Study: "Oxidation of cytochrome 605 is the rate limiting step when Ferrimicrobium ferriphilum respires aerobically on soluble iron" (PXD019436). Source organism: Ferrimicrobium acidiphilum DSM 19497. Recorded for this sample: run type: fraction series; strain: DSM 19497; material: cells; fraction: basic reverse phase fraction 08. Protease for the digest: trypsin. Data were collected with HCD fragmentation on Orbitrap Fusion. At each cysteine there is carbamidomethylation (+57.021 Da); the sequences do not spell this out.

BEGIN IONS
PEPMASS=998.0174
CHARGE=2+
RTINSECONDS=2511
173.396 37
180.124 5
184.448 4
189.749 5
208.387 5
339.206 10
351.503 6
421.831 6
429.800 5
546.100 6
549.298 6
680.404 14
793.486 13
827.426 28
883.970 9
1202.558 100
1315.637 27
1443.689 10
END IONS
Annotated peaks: 339.206 = int. PLQ; 680.404 = b6; 793.486 = b7; 827.426 = y14++; 883.970 = y15++; 1202.558 = y10; 1315.637 = y11; 1443.689 = y12
Top candidate: LDLPLQLPEDSEEDIIR
Est. probability: 0.90
Calculated monoisotopic mass: 1994.0208 Da; Precursor error: -0.3 ppm; Backbone bonds with an ion: 5 of 16; Source protein: Helicase IV (helD, A0A0D8FYP0); Location: 400-416; Taxon: Ferrimicrobium acidiphilum; Cleavage: one end was not made by the enzyme